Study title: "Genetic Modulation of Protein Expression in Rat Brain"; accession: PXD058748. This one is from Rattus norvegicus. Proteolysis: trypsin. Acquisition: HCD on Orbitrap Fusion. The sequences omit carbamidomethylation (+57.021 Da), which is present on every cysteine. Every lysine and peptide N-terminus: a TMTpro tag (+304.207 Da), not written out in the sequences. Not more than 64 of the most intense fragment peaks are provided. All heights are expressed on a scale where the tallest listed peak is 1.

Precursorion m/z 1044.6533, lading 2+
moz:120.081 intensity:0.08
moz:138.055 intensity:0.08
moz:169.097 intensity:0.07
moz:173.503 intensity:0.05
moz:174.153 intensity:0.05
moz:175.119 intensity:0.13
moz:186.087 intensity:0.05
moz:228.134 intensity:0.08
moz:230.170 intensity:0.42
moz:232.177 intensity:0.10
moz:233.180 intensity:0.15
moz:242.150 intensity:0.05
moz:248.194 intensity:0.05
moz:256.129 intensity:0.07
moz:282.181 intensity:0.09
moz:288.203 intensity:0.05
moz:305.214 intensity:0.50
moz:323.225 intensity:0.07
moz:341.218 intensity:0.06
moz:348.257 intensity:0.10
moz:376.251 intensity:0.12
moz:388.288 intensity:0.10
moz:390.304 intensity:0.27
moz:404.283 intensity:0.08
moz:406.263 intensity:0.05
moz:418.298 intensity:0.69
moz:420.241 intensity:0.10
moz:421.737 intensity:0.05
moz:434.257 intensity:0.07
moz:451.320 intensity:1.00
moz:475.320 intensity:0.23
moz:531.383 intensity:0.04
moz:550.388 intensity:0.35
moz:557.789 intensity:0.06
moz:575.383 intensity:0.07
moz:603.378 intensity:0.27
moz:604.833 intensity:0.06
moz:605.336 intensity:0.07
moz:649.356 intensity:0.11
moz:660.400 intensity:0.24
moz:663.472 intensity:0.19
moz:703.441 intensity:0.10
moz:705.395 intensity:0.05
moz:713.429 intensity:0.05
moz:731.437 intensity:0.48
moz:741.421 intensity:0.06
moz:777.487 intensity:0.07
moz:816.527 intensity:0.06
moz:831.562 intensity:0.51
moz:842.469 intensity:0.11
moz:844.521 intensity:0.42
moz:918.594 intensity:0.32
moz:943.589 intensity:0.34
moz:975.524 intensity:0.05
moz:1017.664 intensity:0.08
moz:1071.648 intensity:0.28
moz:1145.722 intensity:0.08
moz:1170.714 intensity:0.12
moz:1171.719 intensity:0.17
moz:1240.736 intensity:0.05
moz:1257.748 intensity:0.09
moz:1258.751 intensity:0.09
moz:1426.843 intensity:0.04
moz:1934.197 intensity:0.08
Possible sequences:
1. LGQGALVQVSPALVK | confident
Mods: only the fixed ones
Chemical formula: C83[13C]14H168N20[15N]4O25
Calculated monoisotopic mass: 2087.2964 Da
Precursor error: -2.1 ppm
Order not shown by the fragments: P11-A12
Peaks accounted for:
169.10 → internal PA
186.09 → internal GQ
228.13 → internal VQ
242.15 → internal GAL
256.13 → internal SPA
282.18 → internal PAL
305.21 → cleaved tag
341.22 → internal LVQ
390.30 → a1
418.30 → b1
451.32 → y1
475.32 → b2
550.39 → y2
575.38 → a3
603.38 → b3
660.40 → b4
663.47 → y3
703.44 → a5
713.43 → b5-H2O
731.44 → b5
816.53 → a6
831.56 → y5
844.52 → b6
918.59 → y6
943.59 → b7
1017.66 → y7
1071.65 → b8
1145.72 → y8
1170.71 → b9
1171.72 → b9 isotope
1257.75 → b10
1258.75 → b10 isotope